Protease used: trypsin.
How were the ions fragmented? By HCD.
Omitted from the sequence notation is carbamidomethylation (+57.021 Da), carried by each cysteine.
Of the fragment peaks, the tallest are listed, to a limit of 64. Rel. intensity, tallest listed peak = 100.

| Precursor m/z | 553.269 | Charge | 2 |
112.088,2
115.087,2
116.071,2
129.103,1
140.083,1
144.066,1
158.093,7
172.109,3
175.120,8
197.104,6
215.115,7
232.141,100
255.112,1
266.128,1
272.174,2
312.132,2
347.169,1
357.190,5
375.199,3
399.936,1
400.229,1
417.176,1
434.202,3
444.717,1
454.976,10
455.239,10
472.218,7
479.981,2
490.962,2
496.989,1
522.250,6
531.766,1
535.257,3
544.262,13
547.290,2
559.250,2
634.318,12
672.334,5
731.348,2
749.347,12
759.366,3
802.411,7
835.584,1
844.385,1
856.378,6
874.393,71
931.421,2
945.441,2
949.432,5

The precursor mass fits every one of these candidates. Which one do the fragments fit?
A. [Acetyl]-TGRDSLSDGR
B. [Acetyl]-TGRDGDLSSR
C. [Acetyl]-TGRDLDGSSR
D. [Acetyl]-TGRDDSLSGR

Answer: A ([Acetyl]-TGRDSLSDGR). Count the b and y ions that match: 15 for A, 8 for B, 8 for C and 9 for D.

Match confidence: 0.99
Fragment matches: 175.120 is y1+ | 232.141 is y2+ | 347.169 is y3+ | 434.202 is y4+ | 547.290 is y5+ | 634.318 is y6+ | 749.347 is y7+ | 144.066 is b1+ | 357.190 is b3+ | 472.218 is b4+ | 559.250 is b5+ | 672.334 is b6+ | 759.366 is b7+ | 874.393 is b8+ | 931.421 is b9+ | 158.093 is y1-NH3+ | 215.115 is y2-NH3+ | 417.176 is y4-NH3+ | 444.717 is y8-NH3++ | 945.441 is y9-NH3+ | 856.378 is b8-H2O+ | 116.071 is a1+ | 544.262 is p-H2O++ | 112.088 is imm R-NH3